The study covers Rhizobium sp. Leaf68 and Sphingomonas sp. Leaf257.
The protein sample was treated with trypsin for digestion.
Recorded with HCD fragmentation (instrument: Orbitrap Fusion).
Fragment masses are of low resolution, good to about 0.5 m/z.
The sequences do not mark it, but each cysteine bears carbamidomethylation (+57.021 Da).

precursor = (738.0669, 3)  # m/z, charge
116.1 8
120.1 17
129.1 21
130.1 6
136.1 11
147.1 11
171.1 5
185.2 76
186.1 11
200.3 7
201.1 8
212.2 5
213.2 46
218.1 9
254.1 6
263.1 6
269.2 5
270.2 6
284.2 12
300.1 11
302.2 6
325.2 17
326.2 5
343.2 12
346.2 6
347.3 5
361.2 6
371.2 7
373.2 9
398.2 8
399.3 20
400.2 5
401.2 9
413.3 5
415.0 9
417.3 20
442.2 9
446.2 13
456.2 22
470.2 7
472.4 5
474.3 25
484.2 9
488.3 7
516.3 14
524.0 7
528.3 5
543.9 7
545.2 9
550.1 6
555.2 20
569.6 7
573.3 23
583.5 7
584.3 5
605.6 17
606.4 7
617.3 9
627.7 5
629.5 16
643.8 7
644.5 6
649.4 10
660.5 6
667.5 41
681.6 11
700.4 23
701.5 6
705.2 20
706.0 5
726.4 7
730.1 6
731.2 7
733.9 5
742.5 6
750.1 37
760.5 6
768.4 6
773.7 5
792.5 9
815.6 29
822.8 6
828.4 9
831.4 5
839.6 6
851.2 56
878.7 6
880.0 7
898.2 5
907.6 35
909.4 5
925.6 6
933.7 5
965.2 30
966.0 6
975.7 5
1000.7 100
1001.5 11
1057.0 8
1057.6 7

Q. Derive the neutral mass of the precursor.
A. With 1.00728 as the proton mass, (m/z − 1.00728) × 3 = 2211.179 Da.

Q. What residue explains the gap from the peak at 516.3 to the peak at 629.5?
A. That is a gap of 113.2, so it matches leucine or isoleucine (L/I) (residue mass 113.1).

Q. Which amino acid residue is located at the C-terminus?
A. Lysine [K].

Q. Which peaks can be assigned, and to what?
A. 147.1 is y1, 218.1 is y2, 346.2 is y3, 417.3 is y4, 516.3 is y5, 629.5 is y6, 700.4 is y7, 828.4 is y8, 415.0 is y8 2+, 975.7 is y9, 488.3 is y9 2+, 681.6 is y13 2+, 750.1 is y14 2+, 815.6 is y15 2+, 851.2 is y16 2+, 907.6 is y17 2+, 605.6 is y17 3+, 965.2 is y18 2+, 1000.7 is y19 2+, 667.5 is y19 3+, 1057.0 is y20 2+, 705.2 is y20 3+, 213.2 is b2, 284.2 is b3, 583.5 is b6, 792.5 is b15 2+, 129.1 is y1-H2O, 201.1 is y2-NH3, 185.2 is a2, 399.3 is b4 or y4-H2O, 120.1 is imm. F, 701.5 is y7 iso1

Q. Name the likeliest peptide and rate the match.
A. VLADIAMHEGEAFKAIVAQAK
Conf.: 99%
Alternative assignments: nothing close

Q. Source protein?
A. Large ribosomal subunit protein bL20 (rplT, A0A147JBG1, Sphingomonas sanguinis), residues 94 to 114.

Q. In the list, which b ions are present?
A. b2, b3, b6 and b15.

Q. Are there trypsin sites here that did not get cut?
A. The peptide has 1, after K14.